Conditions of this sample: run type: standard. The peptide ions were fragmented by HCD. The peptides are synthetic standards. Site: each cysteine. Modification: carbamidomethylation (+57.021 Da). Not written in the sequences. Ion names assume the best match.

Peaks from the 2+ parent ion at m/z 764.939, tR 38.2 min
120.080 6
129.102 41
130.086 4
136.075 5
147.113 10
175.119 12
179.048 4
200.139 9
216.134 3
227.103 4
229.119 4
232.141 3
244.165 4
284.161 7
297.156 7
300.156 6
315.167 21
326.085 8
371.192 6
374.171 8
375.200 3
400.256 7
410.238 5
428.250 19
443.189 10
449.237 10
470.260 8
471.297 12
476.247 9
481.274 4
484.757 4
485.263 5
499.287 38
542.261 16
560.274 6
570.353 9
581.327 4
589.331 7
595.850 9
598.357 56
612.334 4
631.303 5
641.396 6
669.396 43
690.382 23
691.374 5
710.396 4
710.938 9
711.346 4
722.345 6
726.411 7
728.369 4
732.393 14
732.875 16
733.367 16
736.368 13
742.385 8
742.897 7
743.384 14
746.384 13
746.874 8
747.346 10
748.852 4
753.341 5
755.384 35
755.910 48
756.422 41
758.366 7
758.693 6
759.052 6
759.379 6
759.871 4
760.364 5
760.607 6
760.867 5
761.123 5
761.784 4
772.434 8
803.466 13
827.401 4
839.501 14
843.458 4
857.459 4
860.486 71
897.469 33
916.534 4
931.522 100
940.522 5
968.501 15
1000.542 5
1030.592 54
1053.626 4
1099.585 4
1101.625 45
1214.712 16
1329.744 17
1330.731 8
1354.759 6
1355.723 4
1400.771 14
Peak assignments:
- y1, 175.12
- b2, 200.14
- internal DL, 229.12
- b3-H2O, 297.16
- internal ADL, 300.16
- b3, 315.17
- internal ADLA, 371.19
- y3, 375.20
- a4, 400.26
- b4-H2O, 410.24
- b4, 428.25
- a5, 471.30
- y4, 476.25
- b5-H2O, 481.27
- b5, 499.29
- b6-NH3, 581.33
- y5, 589.33
- b6, 598.36
- a7, 641.40
- b7, 669.40
- y6, 690.38
- b8, 726.41
- prec-NH3++, 756.42
- y7, 803.47
- b9, 839.50
- y8-NH3, 843.46
- y8, 860.49
- y9, 931.52
- y10, 1030.59
- b11, 1053.63
- y11, 1101.63
- y12, 1214.71
- y13, 1329.74
- b14, 1354.76
- y14, 1400.77
Putative peptide: KADLAVAGLTITAER
Conf.: 0.99
Elemental formula: C66H117N19O22 | Monoisotopic mass: 1527.8621 Da | Observed mass: 1527.863 Da